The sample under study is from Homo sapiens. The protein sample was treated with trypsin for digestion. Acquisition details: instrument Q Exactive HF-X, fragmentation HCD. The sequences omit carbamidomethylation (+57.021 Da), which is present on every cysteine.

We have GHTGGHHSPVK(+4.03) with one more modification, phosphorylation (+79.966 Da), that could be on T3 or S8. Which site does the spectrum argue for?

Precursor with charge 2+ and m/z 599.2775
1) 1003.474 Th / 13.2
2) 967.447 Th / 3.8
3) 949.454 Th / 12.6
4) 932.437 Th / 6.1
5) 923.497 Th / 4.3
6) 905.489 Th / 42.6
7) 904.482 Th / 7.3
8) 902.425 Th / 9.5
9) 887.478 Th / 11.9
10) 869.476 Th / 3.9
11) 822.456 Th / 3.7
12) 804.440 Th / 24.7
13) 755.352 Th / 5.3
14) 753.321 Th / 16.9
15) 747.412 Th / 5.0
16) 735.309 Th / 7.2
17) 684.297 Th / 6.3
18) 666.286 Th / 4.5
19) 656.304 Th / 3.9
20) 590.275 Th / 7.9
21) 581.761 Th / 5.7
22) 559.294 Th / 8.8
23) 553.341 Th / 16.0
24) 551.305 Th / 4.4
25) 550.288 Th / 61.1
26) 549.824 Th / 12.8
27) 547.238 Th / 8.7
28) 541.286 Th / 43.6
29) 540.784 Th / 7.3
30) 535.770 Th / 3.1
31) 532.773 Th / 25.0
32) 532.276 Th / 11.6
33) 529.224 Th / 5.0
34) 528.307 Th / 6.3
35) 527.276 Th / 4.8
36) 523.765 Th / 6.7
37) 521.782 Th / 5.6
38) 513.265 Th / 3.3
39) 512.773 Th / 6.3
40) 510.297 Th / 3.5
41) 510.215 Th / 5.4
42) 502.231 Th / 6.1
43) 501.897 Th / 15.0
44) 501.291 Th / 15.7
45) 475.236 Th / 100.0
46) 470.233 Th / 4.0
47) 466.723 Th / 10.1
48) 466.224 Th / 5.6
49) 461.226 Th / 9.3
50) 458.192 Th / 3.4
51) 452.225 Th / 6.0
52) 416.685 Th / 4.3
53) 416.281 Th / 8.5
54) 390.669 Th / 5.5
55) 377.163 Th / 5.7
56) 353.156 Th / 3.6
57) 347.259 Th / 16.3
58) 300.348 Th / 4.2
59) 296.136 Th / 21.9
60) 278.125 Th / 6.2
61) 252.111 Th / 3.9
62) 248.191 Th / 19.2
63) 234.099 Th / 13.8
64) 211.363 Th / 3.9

GHTGGHHS(+79.97)PVK(+4.03), modified at S8. The site that agrees with b3 at 296.136, b6 at 547.238 and y8 at 902.425 is S8 and not T3.

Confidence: almost certain
Assigned peaks: 347.259 y3 | 902.425 y8 | 1003.474 y9 | 502.231 y9^2 | 296.136 b3 | 353.156 b4 | 547.238 b6 | 684.297 b7 | 416.281 y4-H3PO4 | 553.341 y5-H3PO4 | 747.412 y7-H3PO4 | 804.440 y8-H3PO4 | 905.489 y9-H3PO4 | 521.782 y10-H3PO4^2 | 278.125 b3-H2O | 529.224 b6-H2O | 666.286 b7-H2O | 753.321 b8-H3PO4 | 377.163 b8-H3PO4^2 | 949.454 b10-H3PO4 | 656.304 a7 | 550.288 precursor-H3PO4^2 | 590.275 precursor-H2O^2 | 252.111 int(GGH)